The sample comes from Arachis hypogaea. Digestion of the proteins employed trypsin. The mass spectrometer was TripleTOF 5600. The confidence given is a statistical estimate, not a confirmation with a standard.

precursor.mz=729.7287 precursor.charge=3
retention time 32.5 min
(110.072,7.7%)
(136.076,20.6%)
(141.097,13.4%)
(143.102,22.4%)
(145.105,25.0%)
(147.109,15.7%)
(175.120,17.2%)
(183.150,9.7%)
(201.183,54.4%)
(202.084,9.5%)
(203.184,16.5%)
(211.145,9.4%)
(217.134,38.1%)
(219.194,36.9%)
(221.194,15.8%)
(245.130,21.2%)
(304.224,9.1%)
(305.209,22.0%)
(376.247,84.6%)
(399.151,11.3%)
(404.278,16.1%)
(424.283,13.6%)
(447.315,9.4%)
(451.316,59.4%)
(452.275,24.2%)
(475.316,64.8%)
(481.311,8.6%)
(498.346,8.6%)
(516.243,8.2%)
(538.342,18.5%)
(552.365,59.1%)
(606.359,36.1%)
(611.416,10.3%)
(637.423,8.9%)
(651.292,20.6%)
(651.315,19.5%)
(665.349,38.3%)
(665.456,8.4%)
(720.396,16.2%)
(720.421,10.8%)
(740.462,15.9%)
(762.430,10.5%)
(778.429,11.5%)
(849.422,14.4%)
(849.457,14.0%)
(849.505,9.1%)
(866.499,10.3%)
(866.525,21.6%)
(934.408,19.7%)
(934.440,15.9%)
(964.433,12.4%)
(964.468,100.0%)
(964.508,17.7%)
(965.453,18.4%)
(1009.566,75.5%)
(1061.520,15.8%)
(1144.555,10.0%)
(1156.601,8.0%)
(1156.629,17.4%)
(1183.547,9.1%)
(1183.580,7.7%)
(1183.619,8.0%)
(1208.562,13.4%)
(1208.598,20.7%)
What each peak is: 175.12 y1, 665.35 y6, 778.43 y7, 404.28 b1, 762.43 b5, 1183.58 b8, 110.07 imm(H), 136.08 imm(Y)
Suggested sequence: [iTRAQ8plex]-VSVGDYEELIIPQGAHR
Reliability: 0.90
Mods: an iTRAQ 8-plex tag on the N-terminus
Error: +0.2 ppm
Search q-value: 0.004
Neutral mass: 2186.164 Da